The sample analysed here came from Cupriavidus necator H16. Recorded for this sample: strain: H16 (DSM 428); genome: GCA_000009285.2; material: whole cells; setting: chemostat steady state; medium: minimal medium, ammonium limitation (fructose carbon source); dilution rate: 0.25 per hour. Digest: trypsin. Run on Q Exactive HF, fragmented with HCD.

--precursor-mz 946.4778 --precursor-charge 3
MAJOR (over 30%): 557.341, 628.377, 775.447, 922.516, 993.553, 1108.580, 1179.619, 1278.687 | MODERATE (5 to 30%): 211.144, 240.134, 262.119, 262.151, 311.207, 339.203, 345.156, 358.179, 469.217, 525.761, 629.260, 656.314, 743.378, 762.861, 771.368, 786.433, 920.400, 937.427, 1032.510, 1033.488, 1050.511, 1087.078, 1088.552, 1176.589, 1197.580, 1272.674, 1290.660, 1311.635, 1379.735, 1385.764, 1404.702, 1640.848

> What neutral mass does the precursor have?
2836.412 Da, the result of (m/z minus 1.00728) times 3.

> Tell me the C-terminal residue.
R, arginine.

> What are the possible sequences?
- QQHGANGPFLFGGFTVADAFFAPVVSR - very high

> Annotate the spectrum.
ion	m/z
internal FGG	262.12
y2	262.15
b9++	469.22
b10++	525.76
y5	557.34
y6	628.38
b13++	656.31
b15-H2O++	771.37
y7	775.45
b9-NH3	920.40
y8	922.52
b9	937.43
y9	993.55
b10-H2O	1032.51
b10-NH3	1033.49
b10	1050.51
y10	1108.58
y11	1179.62
b11	1197.58
y12	1278.69
b13	1311.64
y13	1379.74
y16	1640.85